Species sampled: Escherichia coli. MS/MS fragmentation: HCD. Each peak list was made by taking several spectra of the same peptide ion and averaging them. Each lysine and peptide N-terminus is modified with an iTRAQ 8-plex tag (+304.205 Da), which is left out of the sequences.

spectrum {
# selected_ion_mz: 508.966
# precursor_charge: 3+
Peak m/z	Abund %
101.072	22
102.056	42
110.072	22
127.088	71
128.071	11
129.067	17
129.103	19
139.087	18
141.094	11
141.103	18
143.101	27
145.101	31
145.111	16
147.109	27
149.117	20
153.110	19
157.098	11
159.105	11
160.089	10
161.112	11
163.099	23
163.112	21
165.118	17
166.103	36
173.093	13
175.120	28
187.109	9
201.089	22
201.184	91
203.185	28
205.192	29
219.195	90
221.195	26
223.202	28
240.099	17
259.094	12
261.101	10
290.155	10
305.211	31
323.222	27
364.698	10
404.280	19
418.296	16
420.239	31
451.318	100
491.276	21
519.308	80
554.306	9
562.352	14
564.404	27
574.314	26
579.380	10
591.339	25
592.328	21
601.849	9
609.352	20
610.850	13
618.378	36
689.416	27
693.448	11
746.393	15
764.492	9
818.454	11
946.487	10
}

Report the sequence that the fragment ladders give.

Precursor m/z 508.966, charge 3+, neutral mass 1523.876 Da.

b-ion series, N-terminus onward, starting at 1.007 (a proton):
b1 404.280: +403.273 = V with the terminal +304.21
b2 519.308: +115.028 = D
b3 618.378: +99.070 = V
b4 689.416: +71.038 = A
b5 818.454: +129.038 = E
Step from the final b ion to the whole peptide (MH+ - H2O): 688.42 = a gap, not read here

Partial sequence: VDVAE[688.42 Da].

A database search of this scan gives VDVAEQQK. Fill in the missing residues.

688.42: QQK[+304.2054], 688.417 by calculation
Calculated mass 1523.877 Da; observed 1523.876 Da.

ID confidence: 99%
Assignments: 451.318 [y1] | 579.380 [y2] | 404.280 [b1] | 519.308 [b2] | 618.378 [b3] | 689.416 [b4] | 818.454 [b5] | 562.352 [y2-NH3] | 101.072 [immonium Q] | 102.056 [immonium E] | 305.211 [intact tag]